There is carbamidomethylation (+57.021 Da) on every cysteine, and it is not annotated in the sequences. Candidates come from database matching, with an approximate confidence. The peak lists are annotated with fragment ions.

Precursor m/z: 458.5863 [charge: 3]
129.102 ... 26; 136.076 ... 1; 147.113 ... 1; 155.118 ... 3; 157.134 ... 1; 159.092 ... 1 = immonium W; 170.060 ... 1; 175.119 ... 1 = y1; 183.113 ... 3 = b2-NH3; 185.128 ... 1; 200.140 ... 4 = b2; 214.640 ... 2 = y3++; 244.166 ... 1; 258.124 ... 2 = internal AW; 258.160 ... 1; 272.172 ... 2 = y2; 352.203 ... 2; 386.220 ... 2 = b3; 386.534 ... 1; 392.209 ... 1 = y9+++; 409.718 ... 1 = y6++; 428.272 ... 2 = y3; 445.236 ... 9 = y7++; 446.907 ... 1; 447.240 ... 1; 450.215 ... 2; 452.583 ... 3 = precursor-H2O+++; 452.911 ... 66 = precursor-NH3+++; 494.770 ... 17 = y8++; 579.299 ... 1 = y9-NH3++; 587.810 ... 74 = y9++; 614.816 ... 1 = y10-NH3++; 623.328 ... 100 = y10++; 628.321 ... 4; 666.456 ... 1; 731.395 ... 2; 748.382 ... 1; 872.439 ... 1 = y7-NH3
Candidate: KAWVANFERPR
Reliability: 99%
Modified residues: none | Backbone bonds with an ion: 8 of 10 | Neutral mass: 1372.737 Da | Residues whose order the peaks leave open: N6-E8

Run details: Experimental condition: run type: standard. Which fragmentation method? HCD. The sample consists of synthetic peptides.